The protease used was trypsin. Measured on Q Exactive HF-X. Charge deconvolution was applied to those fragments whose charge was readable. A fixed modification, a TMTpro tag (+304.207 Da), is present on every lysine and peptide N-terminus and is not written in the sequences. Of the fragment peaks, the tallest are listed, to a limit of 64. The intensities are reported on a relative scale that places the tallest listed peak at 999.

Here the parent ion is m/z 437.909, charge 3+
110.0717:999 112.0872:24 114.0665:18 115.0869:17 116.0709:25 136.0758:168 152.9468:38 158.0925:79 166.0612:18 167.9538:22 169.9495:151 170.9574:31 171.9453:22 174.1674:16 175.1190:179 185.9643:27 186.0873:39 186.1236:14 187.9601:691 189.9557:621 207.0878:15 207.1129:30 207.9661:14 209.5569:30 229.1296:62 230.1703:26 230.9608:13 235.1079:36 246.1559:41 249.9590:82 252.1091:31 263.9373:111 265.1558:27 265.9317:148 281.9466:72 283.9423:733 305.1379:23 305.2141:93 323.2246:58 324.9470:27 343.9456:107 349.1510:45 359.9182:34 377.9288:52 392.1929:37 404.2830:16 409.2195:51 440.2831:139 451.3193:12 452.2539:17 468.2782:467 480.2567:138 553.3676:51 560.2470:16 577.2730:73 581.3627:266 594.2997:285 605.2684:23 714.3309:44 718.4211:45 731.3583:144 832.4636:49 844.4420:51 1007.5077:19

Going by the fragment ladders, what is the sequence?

From precursor m/z 437.909 and charge 3+, the neutral mass comes to 1310.705 Da.

y ions read from the C-terminal end; the starting point is water plus a proton (19.018):
y1 175.1190: +156.1012 = R
y2 246.1559: +71.0369 = A
y3 409.2195: +163.0636 = Y
y4 480.2567: +71.0372 = A
y5 594.2997: +114.0430 = N
y6 731.3583: +137.0586 = H
y7 844.4420: +113.0837 = L/I
Last y ion to MH+: 467.27 = Y with the terminal +304.21

The b series is read from the N-terminus and starts from a proton (1.007):
b1 468.2782: +467.2709 = Y with the terminal +304.21
b2 581.3627: +113.0845 = L/I
b3 718.4211: +137.0584 = H
b4 832.4636: +114.0425 = N

Matched to YLHNAYAR, 1310.706 Da calc. Caveat: nothing in these steps tells L from I.

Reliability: 0.99
Annotated peaks: 110.0717 -> H immonium | 112.0872 -> R-NH3 immonium | 136.0758 -> Y immonium | 158.0925 -> y1-NH3 | 175.1190 -> y1 | 186.0873 -> int NA | 207.1129 -> int AY-CO | 229.1296 -> y2-NH3 | 235.1079 -> int AY | 246.1559 -> y2 | 252.1091 -> int HN | 305.2141 -> tag ion | 349.1510 -> int NAY | 392.1929 -> y3-NH3 | 409.2195 -> y3 | 440.2831 -> a1 | 452.2539 -> b5^2+ | 468.2782 -> b1 | 480.2567 -> y4 | 553.3676 -> a2 | 577.2730 -> y5-NH3 | 581.3627 -> b2 | 594.2997 -> y5 | 714.3309 -> y6-NH3 | 718.4211 -> b3 | 731.3583 -> y6 | 832.4636 -> b4 | 844.4420 -> y7